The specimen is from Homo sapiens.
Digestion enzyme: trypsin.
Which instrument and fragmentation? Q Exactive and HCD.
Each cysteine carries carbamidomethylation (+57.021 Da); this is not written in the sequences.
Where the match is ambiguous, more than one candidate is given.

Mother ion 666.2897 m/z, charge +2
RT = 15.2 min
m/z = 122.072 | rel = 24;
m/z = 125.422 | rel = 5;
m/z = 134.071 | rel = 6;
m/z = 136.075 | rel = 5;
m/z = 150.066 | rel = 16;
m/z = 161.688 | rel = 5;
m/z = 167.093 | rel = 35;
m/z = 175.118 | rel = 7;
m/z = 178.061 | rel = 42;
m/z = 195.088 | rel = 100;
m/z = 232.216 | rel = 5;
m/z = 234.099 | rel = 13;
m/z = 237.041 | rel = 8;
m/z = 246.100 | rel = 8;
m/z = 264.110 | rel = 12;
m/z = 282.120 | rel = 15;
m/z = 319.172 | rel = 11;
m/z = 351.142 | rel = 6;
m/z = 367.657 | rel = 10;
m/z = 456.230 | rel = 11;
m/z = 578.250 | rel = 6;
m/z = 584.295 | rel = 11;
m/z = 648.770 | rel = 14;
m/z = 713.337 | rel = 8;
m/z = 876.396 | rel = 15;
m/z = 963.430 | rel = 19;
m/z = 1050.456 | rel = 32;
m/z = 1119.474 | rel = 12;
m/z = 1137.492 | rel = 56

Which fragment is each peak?
Y immonium	136.08
a(2)	167.09
y(1)	175.12
b(2)	195.09
b(3)-H2O	264.11
b(3)	282.12
y(3)	319.17
b(4)-H2O	351.14
y(4)	456.23
y(5)	584.30
y(6)	713.34
y(7)	876.40
y(8)	963.43
y(9)	1050.46
y(10)-H2O	1119.47
y(10)	1137.49

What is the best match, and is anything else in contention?
1. GHSSSYEQHGSR	99%

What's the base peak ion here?
m/z 195.088 is b(2): the first 2 residues (GH), charge 1+.

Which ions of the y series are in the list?
y1, y3, y4, y5, y6, y7, y8, y9 and y10.

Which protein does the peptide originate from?
Hornerin (HRNR, Q86YZ3), residues 952 to 963.

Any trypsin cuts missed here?
None.